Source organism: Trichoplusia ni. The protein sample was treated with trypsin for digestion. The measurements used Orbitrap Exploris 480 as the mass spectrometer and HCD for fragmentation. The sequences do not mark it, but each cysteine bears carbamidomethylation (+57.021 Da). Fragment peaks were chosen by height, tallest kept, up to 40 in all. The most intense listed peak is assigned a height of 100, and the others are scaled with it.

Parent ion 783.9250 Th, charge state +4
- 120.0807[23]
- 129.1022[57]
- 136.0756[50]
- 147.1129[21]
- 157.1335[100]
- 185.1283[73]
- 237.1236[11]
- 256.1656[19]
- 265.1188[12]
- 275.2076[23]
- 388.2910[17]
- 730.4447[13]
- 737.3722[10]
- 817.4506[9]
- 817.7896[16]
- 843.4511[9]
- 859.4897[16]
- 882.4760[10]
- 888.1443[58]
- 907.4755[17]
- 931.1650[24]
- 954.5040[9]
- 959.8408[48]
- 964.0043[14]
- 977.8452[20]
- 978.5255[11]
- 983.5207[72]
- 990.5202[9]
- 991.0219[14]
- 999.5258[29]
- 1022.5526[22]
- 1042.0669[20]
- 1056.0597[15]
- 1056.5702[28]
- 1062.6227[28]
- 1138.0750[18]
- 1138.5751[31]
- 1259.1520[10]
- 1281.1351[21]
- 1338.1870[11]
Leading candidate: ALASQPDSYERLARAIAPSIYENLDIKK (0.90)
Calculated monoisotopic mass: 3131.6615 Da
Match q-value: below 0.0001
From protein: DNA replication licensing factor MCM4 (LOC113503128, A0A7E5WIZ7)
Protein positions: 446-473
Taxon: Trichoplusia ni
Annotation:
| m/z | ion |
|---|---|
| 157.1335 | a2 |
| 185.1283 | b2 |
| 983.5207 | y26^3 |
| 888.1443 | y23^3 |
| 129.1022 | y1-H2O |
| 136.0756 | imm(Y) |
| 959.8408 | y25^3 |
| 999.5258 | b19^2 |
| 1056.5702 | b20^2+i |
| 275.2076 | y2 |
| 1022.5526 | y8 |
| 147.1129 | y1 |
| 256.1656 | b3 |
| 388.2910 | y3 |
| 907.4755 | b17^2 |
| 859.4897 | y7 |
| 817.7896 | y21^3+i |
| 1056.0597 | b20^2 |
| 991.0219 | b19-H2O^2+i |
| 730.4447 | y6 |
| 817.4506 | y21^3 |
| 990.5202 | b19-H2O^2 |